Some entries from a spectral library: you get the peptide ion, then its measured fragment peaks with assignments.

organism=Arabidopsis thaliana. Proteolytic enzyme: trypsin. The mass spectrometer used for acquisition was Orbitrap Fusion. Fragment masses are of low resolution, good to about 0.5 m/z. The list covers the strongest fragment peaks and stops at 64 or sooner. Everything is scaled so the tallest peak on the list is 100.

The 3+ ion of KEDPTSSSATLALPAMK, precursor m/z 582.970
mass 129.18, rel 100, label y1-H2O
mass 130.18, rel 47
mass 136.13, rel 17
mass 147.03, rel 46, label y1
mass 157.01, rel 23
mass 159.21, rel 26
mass 169.12, rel 17
mass 170.92, rel 19
mass 175.17, rel 24, label y3^2
mass 185.10, rel 37
mass 199.22, rel 34
mass 213.14, rel 25
mass 217.16, rel 18
mass 227.34, rel 16
mass 275.36, rel 26
mass 373.16, rel 19, label b3
mass 392.10, rel 18
mass 430.77, rel 17
mass 445.22, rel 19
mass 446.26, rel 56, label y4
mass 447.18, rel 24
mass 450.01, rel 17
mass 453.75, rel 16
mass 454.58, rel 16
mass 455.48, rel 16
mass 468.35, rel 23
mass 469.43, rel 32
mass 471.09, rel 24
mass 473.01, rel 16
mass 474.35, rel 34
mass 475.38, rel 17
mass 492.43, rel 21
mass 536.65, rel 38
mass 559.31, rel 23, label y5
mass 560.73, rel 22
mass 565.30, rel 25
mass 571.26, rel 20, label b5
mass 573.41, rel 21
mass 574.45, rel 49
mass 577.03, rel 21, label parent-H2O^3
mass 612.39, rel 16, label y6-H2O
mass 614.51, rel 17
mass 630.41, rel 71, label y6
mass 631.50, rel 23, label y6 iso1
mass 637.47, rel 23
mass 642.29, rel 17, label b13-H2O^2
mass 658.15, rel 24
mass 668.16, rel 23
mass 677.70, rel 20
mass 684.66, rel 17
mass 699.57, rel 17
mass 711.39, rel 31
mass 743.47, rel 27, label y7
mass 772.38, rel 24
mass 781.25, rel 20
mass 792.62, rel 20
mass 816.33, rel 25
mass 822.40, rel 17
mass 840.30, rel 21
mass 908.56, rel 27
mass 939.51, rel 19
mass 953.53, rel 55
mass 986.42, rel 21, label b10-H2O
mass 1004.43, rel 29, label b10
Confidence in the match: 99%

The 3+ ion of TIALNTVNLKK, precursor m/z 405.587
mass 120.23, rel 6
mass 126.07, rel 5
mass 129.15, rel 39, label y1-H2O
mass 130.17, rel 11
mass 136.20, rel 7
mass 142.22, rel 7
mass 143.20, rel 19
mass 147.12, rel 9, label y1
mass 155.05, rel 6
mass 157.08, rel 43
mass 171.14, rel 11
mass 175.25, rel 7
mass 183.14, rel 10
mass 184.20, rel 6
mass 185.05, rel 18
mass 186.28, rel 8
mass 187.11, rel 100, label a2
mass 188.16, rel 10
mass 195.04, rel 7
mass 199.13, rel 13
mass 200.13, rel 11
mass 209.20, rel 7
mass 215.16, rel 10, label b2
mass 216.29, rel 9
mass 226.25, rel 11
mass 228.12, rel 5
mass 234.93, rel 7
mass 242.71, rel 8
mass 257.33, rel 7
mass 258.17, rel 7
mass 267.99, rel 7
mass 270.23, rel 9
mass 275.28, rel 10, label y2
mass 286.30, rel 11, label b3
mass 289.98, rel 7
mass 293.10, rel 13
mass 294.07, rel 11
mass 306.97, rel 9
mass 308.07, rel 8
mass 311.04, rel 16
mass 315.13, rel 6
mass 324.65, rel 7
mass 341.21, rel 21
mass 353.18, rel 12
mass 364.08, rel 6
mass 370.20, rel 7
mass 372.10, rel 13, label y10^3
mass 382.01, rel 7
mass 383.75, rel 9
mass 386.78, rel 24
mass 387.95, rel 88
mass 396.26, rel 9
mass 400.23, rel 8
mass 401.38, rel 7
mass 409.44, rel 7
mass 412.09, rel 7
mass 425.33, rel 5
mass 447.67, rel 6
mass 469.42, rel 14
mass 470.42, rel 7
mass 502.45, rel 15, label y4
mass 513.41, rel 5, label b5
mass 816.63, rel 21, label y7
mass 817.49, rel 10, label y7 iso1
Confidence in the match: 99%

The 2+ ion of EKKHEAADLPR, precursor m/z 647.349
mass 129.18, rel 16
mass 159.02, rel 8
mass 240.20, rel 8, label b2-H2O
mass 385.34, rel 14, label y3
mass 386.19, rel 9
mass 397.02, rel 9
mass 404.94, rel 7
mass 413.13, rel 6
mass 414.57, rel 9
mass 419.00, rel 19
mass 436.90, rel 20
mass 437.78, rel 19
mass 438.82, rel 17
mass 439.85, rel 47
mass 440.81, rel 12
mass 441.96, rel 10
mass 442.98, rel 9
mass 453.91, rel 8
mass 454.84, rel 39, label y8^2
mass 455.95, rel 8
mass 456.96, rel 13
mass 457.76, rel 14
mass 458.81, rel 10
mass 459.96, rel 7
mass 474.96, rel 6
mass 477.94, rel 7
mass 487.52, rel 7
mass 493.00, rel 7
mass 497.09, rel 7
mass 497.85, rel 8
mass 505.21, rel 7, label b4-H2O
mass 512.12, rel 6
mass 512.99, rel 7
mass 514.72, rel 14
mass 515.93, rel 20
mass 516.91, rel 13
mass 518.96, rel 14, label y9^2
mass 530.81, rel 12
mass 532.93, rel 35
mass 533.83, rel 100
mass 534.74, rel 33
mass 535.73, rel 14
mass 536.67, rel 9
mass 543.37, rel 7
mass 550.89, rel 12
mass 551.81, rel 18
mass 552.80, rel 13
mass 553.71, rel 13
mass 554.64, rel 11
mass 571.86, rel 16
mass 572.87, rel 7
mass 574.59, rel 11
mass 606.77, rel 9
mass 610.95, rel 11
mass 611.79, rel 9
mass 612.79, rel 6
mass 628.93, rel 6
mass 629.85, rel 18
mass 638.58, rel 44, label parent-H2O^2
mass 642.44, rel 14, label y6
mass 771.40, rel 16, label y7
mass 772.43, rel 10, label y7 iso1
mass 908.45, rel 26, label y8
mass 909.50, rel 12
Confidence in the match: 99%

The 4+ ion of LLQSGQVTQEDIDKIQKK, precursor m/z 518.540
mass 129.10, rel 20, label y1-H2O
mass 130.18, rel 9
mass 147.14, rel 17, label y1
mass 149.11, rel 36
mass 166.94, rel 6
mass 199.11, rel 29, label a2
mass 201.17, rel 5
mass 221.16, rel 16
mass 223.13, rel 5
mass 225.08, rel 5
mass 227.28, rel 14, label b2
mass 230.17, rel 11
mass 240.08, rel 8
mass 242.17, rel 5
mass 258.22, rel 6, label y2-NH3
mass 273.16, rel 7
mass 275.19, rel 7, label y2
mass 281.07, rel 100
mass 298.93, rel 94
mass 341.08, rel 20
mass 344.89, rel 20
mass 355.13, rel 9, label b3
mass 358.95, rel 19
mass 383.91, rel 6
mass 386.33, rel 9, label y3-NH3
mass 401.31, rel 6
mass 403.34, rel 6, label y3
mass 404.71, rel 6
mass 415.01, rel 63
mass 424.52, rel 8
mass 436.93, rel 6, label y7^2
mass 441.23, rel 6
mass 454.62, rel 7
mass 473.00, rel 7
mass 480.94, rel 5
mass 482.66, rel 6
mass 494.52, rel 8, label y8^2
mass 497.02, rel 14
mass 498.11, rel 8
mass 499.25, rel 8, label b5
mass 503.21, rel 7
mass 509.81, rel 5
mass 516.33, rel 9, label y4
mass 549.97, rel 8, label y9-H2O^2
mass 558.68, rel 6
mass 559.42, rel 10
mass 583.07, rel 5
mass 610.35, rel 6
mass 614.16, rel 19, label y10-H2O^2
mass 614.96, rel 17
mass 623.17, rel 9, label y10^2
mass 627.48, rel 7
mass 628.48, rel 5
mass 644.40, rel 6, label y5
mass 664.56, rel 8
mass 673.56, rel 37, label y11^2
mass 674.48, rel 7
mass 723.10, rel 7, label y12^2
mass 723.86, rel 6
mass 759.56, rel 7, label y6
mass 983.51, rel 6
mass 987.58, rel 8, label y8
mass 988.62, rel 6, label y8 iso1
mass 1116.71, rel 8, label y9
Confidence in the match: 99%

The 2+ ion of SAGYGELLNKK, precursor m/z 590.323
mass 129.20, rel 42, label y1-H2O
mass 130.11, rel 17
mass 131.08, rel 84, label a2
mass 136.07, rel 54, label imm. Y
mass 147.11, rel 27, label y1
mass 159.06, rel 56, label b2
mass 175.14, rel 14
mass 187.13, rel 13
mass 193.17, rel 52
mass 215.19, rel 14
mass 216.17, rel 52, label b3
mass 221.13, rel 15
mass 226.14, rel 17
mass 243.18, rel 15
mass 275.24, rel 12, label y2
mass 321.16, rel 10
mass 350.84, rel 21
mass 355.32, rel 12
mass 389.07, rel 29
mass 401.48, rel 13, label y7^2
mass 413.37, rel 12
mass 421.35, rel 19
mass 423.14, rel 16
mass 442.33, rel 11
mass 460.37, rel 11
mass 475.63, rel 12
mass 476.55, rel 14
mass 484.81, rel 10
mass 490.71, rel 12
mass 494.69, rel 11
mass 501.27, rel 15
mass 502.38, rel 20, label y4
mass 505.43, rel 12
mass 508.59, rel 10
mass 510.41, rel 11
mass 511.41, rel 46, label y9^2
mass 512.29, rel 13
mass 514.95, rel 12
mass 526.19, rel 14
mass 527.38, rel 10
mass 536.55, rel 11
mass 541.26, rel 17
mass 547.02, rel 24, label y10^2
mass 567.96, rel 16
mass 568.85, rel 20
mass 570.16, rel 12
mass 573.08, rel 13
mass 581.78, rel 24
mass 615.46, rel 18, label y5
mass 669.47, rel 12
mass 673.26, rel 13
mass 688.49, rel 11
mass 744.60, rel 26, label y6
mass 748.30, rel 11
mass 755.26, rel 13
mass 784.53, rel 12, label y7-NH3
mass 801.51, rel 100, label y7
mass 802.46, rel 35, label y7 iso1
mass 818.42, rel 11
mass 827.38, rel 15
mass 964.62, rel 17, label y8
mass 1004.48, rel 16
mass 1021.55, rel 72, label y9
mass 1022.69, rel 39, label y9 iso1
Confidence in the match: 99%